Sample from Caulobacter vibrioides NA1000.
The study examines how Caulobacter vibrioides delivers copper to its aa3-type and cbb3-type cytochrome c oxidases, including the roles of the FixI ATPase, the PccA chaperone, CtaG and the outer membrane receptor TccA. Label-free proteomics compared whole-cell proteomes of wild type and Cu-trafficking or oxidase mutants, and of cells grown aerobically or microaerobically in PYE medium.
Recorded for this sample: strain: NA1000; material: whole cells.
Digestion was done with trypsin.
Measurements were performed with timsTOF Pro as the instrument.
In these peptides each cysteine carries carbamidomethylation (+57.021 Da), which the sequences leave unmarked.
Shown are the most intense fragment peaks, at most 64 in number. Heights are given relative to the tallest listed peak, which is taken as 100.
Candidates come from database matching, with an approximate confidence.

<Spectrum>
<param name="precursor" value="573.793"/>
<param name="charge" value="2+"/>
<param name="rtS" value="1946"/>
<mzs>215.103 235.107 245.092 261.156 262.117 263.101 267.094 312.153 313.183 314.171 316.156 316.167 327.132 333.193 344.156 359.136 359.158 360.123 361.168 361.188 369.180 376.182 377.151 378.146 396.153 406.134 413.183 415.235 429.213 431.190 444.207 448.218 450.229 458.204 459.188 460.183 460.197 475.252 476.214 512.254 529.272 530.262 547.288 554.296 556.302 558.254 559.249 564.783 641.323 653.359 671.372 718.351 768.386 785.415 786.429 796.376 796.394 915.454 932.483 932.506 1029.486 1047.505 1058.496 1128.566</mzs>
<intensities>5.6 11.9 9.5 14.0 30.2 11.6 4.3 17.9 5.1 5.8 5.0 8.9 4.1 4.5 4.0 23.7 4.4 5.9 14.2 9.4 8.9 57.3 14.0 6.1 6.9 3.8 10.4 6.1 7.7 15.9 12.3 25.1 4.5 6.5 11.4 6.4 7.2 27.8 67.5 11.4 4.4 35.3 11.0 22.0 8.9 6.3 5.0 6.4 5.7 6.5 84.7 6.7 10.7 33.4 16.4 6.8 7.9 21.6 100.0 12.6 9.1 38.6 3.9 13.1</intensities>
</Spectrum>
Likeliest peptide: VDFNVPVDGGK
Chance of being right: 0.99
Next best: none close
Modified residues: none; Matched intensity: 64%; Protein match: Phosphoglycerate kinase (pgk, B8H4J9); Residues: 20-30; Order not fixed by the main ion series: V5-P6, G9-K11
Peak assignments: b2 (215.103); DF-CO internal (235.107); y3 (261.156); FN internal (262.117); DF internal (263.101); PVD internal (312.153); y4-NH3 (359.158); FNV internal (361.188); PVDG internal (369.180); y4 (376.182); a4 (448.218); b4-H2O (458.204); b4-NH3 (459.188); y5 (475.252); b4 (476.214); y6-H2O (554.296); b5-NH3 (558.254); precursor-H2O²⁺ (564.783); y7-H2O (653.359); y7 (671.372); y8-NH3 (768.386); y8 (785.415); y9-NH3 (915.454); y9 (932.483); y10 (1047.505)